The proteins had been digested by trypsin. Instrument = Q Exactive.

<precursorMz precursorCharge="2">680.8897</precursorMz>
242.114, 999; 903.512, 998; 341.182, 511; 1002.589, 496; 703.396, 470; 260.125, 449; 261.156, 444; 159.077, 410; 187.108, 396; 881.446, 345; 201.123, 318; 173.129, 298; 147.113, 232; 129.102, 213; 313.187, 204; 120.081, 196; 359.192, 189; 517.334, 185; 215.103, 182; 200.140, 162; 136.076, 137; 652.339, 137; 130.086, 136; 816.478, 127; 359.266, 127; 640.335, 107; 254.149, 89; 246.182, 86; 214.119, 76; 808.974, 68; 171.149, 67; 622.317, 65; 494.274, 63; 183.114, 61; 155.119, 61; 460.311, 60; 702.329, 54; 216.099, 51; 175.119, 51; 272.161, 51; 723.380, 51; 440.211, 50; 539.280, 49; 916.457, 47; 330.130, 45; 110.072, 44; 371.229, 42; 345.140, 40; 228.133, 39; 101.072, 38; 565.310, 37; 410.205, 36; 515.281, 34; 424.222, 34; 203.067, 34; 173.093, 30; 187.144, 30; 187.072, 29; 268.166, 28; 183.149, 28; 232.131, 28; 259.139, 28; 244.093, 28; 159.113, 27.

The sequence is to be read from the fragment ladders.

A neutral mass of 1359.765 Da follows from the precursor at m/z 680.8897 with charge 2+.

y ladder (C-terminus first), start = water + proton (19.018):
y1 147.113: +128.095 = K
y2 246.182: +99.069 = V
y3 359.266: +113.084 = L/I
y4 460.311: +101.045 = T
y5 517.334: +57.023 = G
y? 703.396: +186.062 = a gap consistent with W, or A + D, or E + G
y? 816.478: +113.082 = L/I
y? 903.512: +87.034 = S
y? 1002.589: +99.077 = V
The whole peptide (MH+) lies 358.18 above the last y ion, matching a gap (residues unknown)

b series (read from the N-terminus; start 1.007, a proton):
b2 159.077: +158.070 = a gap consistent with A + S, or G + T
b3 260.125: +101.048 = T
b4 359.192: +99.067 = V

These steps get as far as [158.070]TVVSL[186.062]GTLVK, leaving the gaps open. L = Leu or Ile.

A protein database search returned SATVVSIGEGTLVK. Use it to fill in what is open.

158.070 = SA (calculated 158.069)
186.062 = GE (calculated 186.064)
Its calculated mass is 1359.761 Da, and the precursor gives 1359.765.

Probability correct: 99%
Identified fragments: y1 at 147.113, y2 at 246.182, y3 at 359.266, y4 at 460.311, y5 at 517.334, y7 at 703.396, y8 at 816.478, y9 at 903.512, y10 at 1002.589, b2 at 159.077, b3 at 260.125, b4 at 359.192, y1-H2O at 129.102, y1-NH3 at 130.086, b3-H2O at 242.114, b4-H2O at 341.182, a3 at 232.131, int(VS-CO) at 159.113, int(AT) at 173.093, int(TV-CO) at 173.129, int(TV-H2O) at 183.114, int(GE) at 187.072, int(VS) at 187.108, int(TV) at 201.123, int(GEG) at 244.093, int(ATV-H2O) at 254.149, int(ATV) at 272.161, int(GEGT) at 345.140, int(ATVV) at 371.229